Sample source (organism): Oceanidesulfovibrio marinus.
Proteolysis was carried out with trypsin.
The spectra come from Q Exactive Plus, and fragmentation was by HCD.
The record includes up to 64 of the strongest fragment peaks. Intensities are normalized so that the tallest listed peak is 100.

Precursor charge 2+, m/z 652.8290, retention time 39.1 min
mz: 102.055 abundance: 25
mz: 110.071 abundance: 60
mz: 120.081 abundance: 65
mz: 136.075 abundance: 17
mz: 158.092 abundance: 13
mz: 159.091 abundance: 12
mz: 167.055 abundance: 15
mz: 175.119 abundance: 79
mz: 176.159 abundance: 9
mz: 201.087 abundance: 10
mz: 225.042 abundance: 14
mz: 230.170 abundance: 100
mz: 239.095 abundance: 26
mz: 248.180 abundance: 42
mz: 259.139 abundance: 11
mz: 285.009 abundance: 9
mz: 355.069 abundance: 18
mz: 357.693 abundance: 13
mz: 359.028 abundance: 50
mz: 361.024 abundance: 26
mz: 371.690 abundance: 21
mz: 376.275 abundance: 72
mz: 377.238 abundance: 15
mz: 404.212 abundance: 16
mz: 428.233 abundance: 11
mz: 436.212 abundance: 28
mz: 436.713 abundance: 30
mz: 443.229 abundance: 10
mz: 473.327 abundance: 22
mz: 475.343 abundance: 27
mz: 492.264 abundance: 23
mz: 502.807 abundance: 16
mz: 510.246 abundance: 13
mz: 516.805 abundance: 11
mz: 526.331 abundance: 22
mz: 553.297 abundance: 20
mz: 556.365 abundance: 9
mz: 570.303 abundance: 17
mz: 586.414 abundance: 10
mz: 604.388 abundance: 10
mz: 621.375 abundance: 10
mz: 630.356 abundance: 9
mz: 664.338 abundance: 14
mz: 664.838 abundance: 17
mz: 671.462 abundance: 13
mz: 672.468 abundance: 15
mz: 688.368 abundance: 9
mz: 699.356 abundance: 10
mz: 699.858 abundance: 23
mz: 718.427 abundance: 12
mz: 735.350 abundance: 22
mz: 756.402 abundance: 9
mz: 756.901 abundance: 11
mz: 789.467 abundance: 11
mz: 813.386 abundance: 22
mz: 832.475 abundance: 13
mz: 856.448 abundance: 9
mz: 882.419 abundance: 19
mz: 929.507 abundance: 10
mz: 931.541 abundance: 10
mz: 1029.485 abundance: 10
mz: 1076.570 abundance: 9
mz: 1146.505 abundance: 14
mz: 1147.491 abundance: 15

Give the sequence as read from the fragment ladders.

The precursor at m/z 652.8290, charge 2+, has a neutral mass of 1303.643 Da.

Start at 19.018 (water plus a proton) and follow the y series from the C-terminus:
y1 175.119: +156.101 = R
y? 570.303: +395.184 = unidentified residues
y? 813.386: +243.083 = a gap that fits D + Q, or E + N, or G + W (order open)
The whole peptide (MH+) lies 491.26 above the last y ion, matching a gap that fits D + F, after taking off the terminal +229.16 (order open)

b-ion series, N-terminus onward, starting at 1.007 (a proton):
b1 377.238: +376.231 = F with the terminal +229.16
b2 492.264: +115.026 = a mass that would fit D
b4 735.350: +243.086 = a gap that fits D + Q, or E + N, or G + W (order open)
b5 882.419: +147.069 = F
b6 1029.485: +147.066 = F
Delta (MH+ - H2O - last b): 257.16 = a gap that fits R + T (order open)

Across the two ladders, b 1029.485 to the complement of y 175.119: 101.05 = T

These singly charged ions give only part of the sequence: [TMT6plex]-F(115.026 Da)(243.086 Da)FFTR.

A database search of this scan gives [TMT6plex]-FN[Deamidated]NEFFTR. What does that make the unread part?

115.026 Da is N[Deamidated], whose residues add up to 115.027.
243.086 Da is NE, whose residues add up to 243.086.
The peptide's calculated mass is 1303.640 Da.

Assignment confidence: very strong, 99%
Annotated peaks: imm E 102.055; imm F 120.081; y1-NH3+ 158.092; y1+ 175.119; cleaved tag 230.170; y2-NH3+ 259.139; b1+ 377.238; b2+ 492.264; y4+ 570.303; b4+ 735.350; y6+ 813.386; b5+ 882.419; b6+ 1029.485